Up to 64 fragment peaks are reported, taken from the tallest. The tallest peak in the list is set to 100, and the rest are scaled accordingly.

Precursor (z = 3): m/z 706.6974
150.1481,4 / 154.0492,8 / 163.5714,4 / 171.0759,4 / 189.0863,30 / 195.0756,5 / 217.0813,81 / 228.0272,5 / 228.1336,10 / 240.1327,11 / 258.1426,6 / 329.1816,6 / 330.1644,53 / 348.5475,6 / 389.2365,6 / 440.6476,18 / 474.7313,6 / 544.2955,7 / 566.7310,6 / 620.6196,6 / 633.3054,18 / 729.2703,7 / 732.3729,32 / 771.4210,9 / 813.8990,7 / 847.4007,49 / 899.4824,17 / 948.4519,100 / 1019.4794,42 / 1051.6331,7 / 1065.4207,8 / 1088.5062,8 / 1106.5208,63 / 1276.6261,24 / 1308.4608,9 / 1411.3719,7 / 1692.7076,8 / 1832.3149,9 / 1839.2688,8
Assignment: SELLTQVAGLSATDVEDIEK
Estimated probability: 99%
Other contenders: -
PTMs: none | Elemental formula: C90H152N22O36 | Bond coverage: 13 of 19 | Residues whose order the peaks leave open: S1-E2, L4-T5, Q6-V7, E16-D17, I18-K20
Peak labels: 189.0863 -> a2; 217.0813 -> b2; 228.1336 -> internal QV; 258.1426 -> y2-H2O; 329.1816 -> internal TQV; 330.1644 -> b3; 389.2365 -> y3; 474.7313 -> y8(2+); 544.2955 -> b5; 633.3054 -> y5; 732.3729 -> y6; 771.4210 -> b7; 847.4007 -> y7; 899.4824 -> b9; 948.4519 -> y8; 1019.4794 -> y9; 1088.5062 -> y10-H2O; 1106.5208 -> y10; 1276.6261 -> y12

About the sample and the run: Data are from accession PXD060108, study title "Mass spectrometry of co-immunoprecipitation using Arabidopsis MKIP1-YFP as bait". The sample was taken from Arabidopsis thaliana. Sample conditions: strain: Col-0; extract: anti-YFP co-immunoprecipitate. Protease: trypsin. Spectrometer: Q Exactive. The software merged each recognised isotope cluster into one peak at charge 1.